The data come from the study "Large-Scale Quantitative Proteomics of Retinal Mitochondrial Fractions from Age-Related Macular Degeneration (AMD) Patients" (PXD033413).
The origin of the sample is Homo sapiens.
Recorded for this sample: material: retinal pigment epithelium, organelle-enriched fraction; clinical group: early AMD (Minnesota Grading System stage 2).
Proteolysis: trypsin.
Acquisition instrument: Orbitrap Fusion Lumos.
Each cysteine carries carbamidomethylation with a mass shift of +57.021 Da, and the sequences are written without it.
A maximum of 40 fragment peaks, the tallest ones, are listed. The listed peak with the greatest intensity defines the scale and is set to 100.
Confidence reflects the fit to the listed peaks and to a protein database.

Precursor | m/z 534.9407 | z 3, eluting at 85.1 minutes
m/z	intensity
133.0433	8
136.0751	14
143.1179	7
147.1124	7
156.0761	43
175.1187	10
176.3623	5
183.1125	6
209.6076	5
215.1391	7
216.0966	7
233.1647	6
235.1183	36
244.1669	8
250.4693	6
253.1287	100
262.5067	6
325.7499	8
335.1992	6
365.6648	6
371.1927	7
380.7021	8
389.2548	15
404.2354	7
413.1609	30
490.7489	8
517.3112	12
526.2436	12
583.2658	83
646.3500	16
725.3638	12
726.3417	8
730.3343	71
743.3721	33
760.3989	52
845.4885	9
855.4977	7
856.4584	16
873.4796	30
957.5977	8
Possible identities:
1. KFIQENIFGICPH (99%)
Backbone bonds with an ion: 10 of 12
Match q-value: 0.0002
Taxon: Homo sapiens
Specificity: one end was not made by the enzyme
Order not shown by the fragments: K1-I3
Ions assigned:
imm C(cam): 133.04
y1: 156.08
y2-H2O: 235.12
y2: 253.13
y6^2: 365.66
internal IQE: 371.19
b6^2: 380.70
b3: 389.25
y3: 413.16
b4: 517.31
y4: 526.24
y5: 583.27
b5: 646.35
y6: 730.33
b6-NH3: 743.37
b6: 760.40
a7: 845.49
b7-NH3: 856.46
b7: 873.48